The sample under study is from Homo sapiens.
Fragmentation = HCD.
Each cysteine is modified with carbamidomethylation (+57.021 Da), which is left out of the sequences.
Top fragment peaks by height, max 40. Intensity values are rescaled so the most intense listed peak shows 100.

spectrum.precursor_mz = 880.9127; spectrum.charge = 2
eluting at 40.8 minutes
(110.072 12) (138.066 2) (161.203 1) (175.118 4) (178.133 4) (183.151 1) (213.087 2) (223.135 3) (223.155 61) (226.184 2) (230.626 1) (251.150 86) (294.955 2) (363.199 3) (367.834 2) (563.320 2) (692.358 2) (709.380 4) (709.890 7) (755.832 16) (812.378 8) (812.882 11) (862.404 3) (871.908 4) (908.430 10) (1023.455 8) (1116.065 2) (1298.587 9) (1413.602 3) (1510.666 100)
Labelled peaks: y1 +R (175.118) | y3 +TS (363.199) | y5 +TV (563.320) | y6 +E (692.358) | y8 +SE (908.430) | y9 +D (1023.455) | y11 +FQ (1298.587) | y12 +D (1413.602) | y13 +P (1510.666) | y13 2+ (755.832) | y14 2+ +L (812.378) | b2 +HL (251.150) | a2 (223.155) | precursor-H2O 2+ (871.908) | int. PD (213.087) | immonium H (110.072) | y14 2+ isotope (812.882)
Assignment: HLPDFQDSEETVTSR
P(correct): 99%
Mods: none | Chemical formula: C74H113N21O29 | Monoisotopic mass: 1759.8013 Da | Bond coverage: 10 of 14 | Species: Homo sapiens | Residues the ladder does not order: F5-Q6, S8-E9, T11-V12, T13-S14